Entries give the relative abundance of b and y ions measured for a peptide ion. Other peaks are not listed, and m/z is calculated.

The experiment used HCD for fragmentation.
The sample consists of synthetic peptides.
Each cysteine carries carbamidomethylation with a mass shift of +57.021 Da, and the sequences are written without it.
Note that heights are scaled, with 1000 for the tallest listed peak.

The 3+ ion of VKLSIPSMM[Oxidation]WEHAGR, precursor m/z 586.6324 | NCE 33
  609.263(1000) = y10++
  1217.519(156) = y10
  228.171(134) = b2
  440.236(128) = y4
  755.358(117) = y6
  569.279(91) = y5
  560.737(85) = y9++
  665.805(78) = y11++
  303.178(68) = y3
  341.255(64) = b3
  765.863(57) = y13++
  517.221(56) = y8++
  902.394(52) = y7
  175.119(48) = y1
  232.140(44) = y2
  1120.466(44) = y9
  709.321(30) = y12++
  541.371(28) = b5
  1033.434(24) = y8
  451.701(24) = y7++
  220.622(22) = y4++
  428.287(19) = b4
  378.183(12) = y6++
  829.911(11) = y14++
  271.189(11) = b5++
  856.496(9) = b8
  285.143(5) = y5++

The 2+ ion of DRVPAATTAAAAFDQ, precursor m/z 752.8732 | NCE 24
  262.103(1000) = y2
  513.272(848) = b11++
  1096.575(769) = b12
  548.791(634) = b12++
  147.076(596) = y1
  409.172(584) = y3
  1025.537(580) = b11
  1243.643(522) = b13
  477.754(521) = b10++
  954.500(425) = b10
  480.209(389) = y4
  1358.670(300) = b14
  883.463(281) = b9
  551.246(268) = y5
  371.204(217) = b3
  622.283(157) = y6
  610.331(157) = b6
  442.235(127) = b9++
  711.378(127) = b7
  812.426(115) = b8
  539.294(107) = b5
  1134.543(100) = y12
  679.839(60) = b14++
  693.320(60) = y7
  794.368(57) = y8
  272.135(56) = b2
  895.416(34) = y9
  966.453(23) = y10
  1233.611(12) = y13
  468.257(11) = b4
  406.717(8) = b8++

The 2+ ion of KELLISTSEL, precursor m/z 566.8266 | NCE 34
  132.102(1000) = y1
  597.397(785) = b5
  484.313(551) = b4
  371.229(378) = b3
  348.177(222) = y3
  258.145(215) = b2
  1001.551(163) = b9
  684.429(149) = b6
  261.145(148) = y2
  872.509(144) = b8
  785.477(125) = b7
  536.256(85) = y5
  342.718(70) = b6++
  449.224(42) = y4
  649.340(21) = y6
  299.202(20) = b5++

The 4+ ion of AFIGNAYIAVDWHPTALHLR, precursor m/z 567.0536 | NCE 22
  708.381(1000) = y12++
  764.923(500) = y13++
  683.034(471) = y18+++
  672.862(372) = y11++
  219.113(226) = b2
  623.328(217) = y10++
  846.454(176) = y14++
  737.362(146) = b7
  510.284(121) = y13+++
  645.339(119) = y17+++
  565.815(104) = y9++
  574.298(97) = b6
  472.590(92) = y12+++
  850.446(71) = b8
  332.197(62) = b3
  807.484(39) = y7
  448.911(35) = y11+++
  404.245(23) = y7++
  626.332(22) = y16+++
  472.775(19) = y8++

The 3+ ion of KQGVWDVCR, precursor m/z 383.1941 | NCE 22
  549.245(1000) = y4
  434.218(689) = y3
  335.150(666) = y2
  413.251(487) = b4
  714.357(319) = b6
  300.169(148) = b5++
  217.613(118) = y3++
  368.166(117) = y5++
  599.330(99) = b5
  735.324(96) = y5
  175.119(87) = y1
  257.161(81) = b2
  275.126(58) = y4++
  314.182(43) = b3
  357.682(20) = b6++

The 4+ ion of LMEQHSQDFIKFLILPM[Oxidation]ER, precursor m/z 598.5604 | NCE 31
  548.250(1000) = y4
  274.628(321) = y4++
  661.334(283) = y5
  774.418(256) = y6
  760.050(238) = y18+++
  809.408(212) = b13++
  752.866(159) = b12++
  1229.562(152) = b10
  887.502(124) = y7
  716.370(124) = y17+++
  1116.478(112) = b9
  1034.570(102) = y8
  245.132(101) = b2
  865.950(88) = b14++
  175.119(84) = y1
  679.332(57) = b11++
  945.501(56) = y15++
  581.836(53) = y9++
  630.670(50) = y15+++
  331.171(49) = y5++
  876.971(42) = y14++
  451.197(41) = y3
  769.426(33) = y12++
  673.356(31) = y16+++
  304.162(26) = y2
  711.913(26) = y11++
  969.409(25) = b8
  833.455(24) = y13++
  539.941(21) = b13+++
  517.789(20) = y8++
  726.324(20) = b6
  558.743(15) = b9++